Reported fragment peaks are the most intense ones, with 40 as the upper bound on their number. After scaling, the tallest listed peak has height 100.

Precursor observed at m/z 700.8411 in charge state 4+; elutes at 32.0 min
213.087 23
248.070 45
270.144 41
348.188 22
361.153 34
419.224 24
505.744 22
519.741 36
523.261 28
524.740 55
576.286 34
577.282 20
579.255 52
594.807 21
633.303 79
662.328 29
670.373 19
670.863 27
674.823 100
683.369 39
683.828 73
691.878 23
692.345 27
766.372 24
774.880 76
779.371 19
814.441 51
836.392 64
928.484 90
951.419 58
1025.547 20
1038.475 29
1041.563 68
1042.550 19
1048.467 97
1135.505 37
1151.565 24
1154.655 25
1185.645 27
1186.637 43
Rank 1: TNH[Carbamidomethyl]IGHTGYLNTVTVSPDGSLC[Carbamidomethyl]ASGGK, probability 35% / TNHIGH[Carbamidomethyl]TGYLNTVTVSPDGSLC[Carbamidomethyl]ASGGK, probability 30% / [Carbamidomethyl]-TNHIGHTGYLNTVTVSPDGSLC[Carbamidomethyl]ASGGK, probability 5%
The peaks do not settle the modification site.
Fragment annotation for the first candidate:
* 213.087 = internal PD
* 348.188 = y4
* 361.153 = internal SLC[Carbamidomethyl]
* 419.224 = y5
* 519.741 = b9(2+)
* 523.261 = b4
* 524.740 = y11(2+)
* 576.286 = b10(2+)
* 579.255 = y6
* 633.303 = b11(2+)
* 674.823 = b12-18(2+)
* 683.828 = b12(2+)
* 692.345 = y7
* 774.880 = b14-18(2+)
* 779.371 = y8
* 836.392 = y9
* 951.419 = y10
* 1038.475 = b9
* 1048.467 = y11
* 1135.505 = y12
* 1151.565 = b10

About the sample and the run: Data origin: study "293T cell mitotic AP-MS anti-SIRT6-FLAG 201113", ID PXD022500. Organism(s): Homo sapiens. The peptides result from digestion with trypsin. Fragmentation by HCD; spectra measured on Q Exactive HF.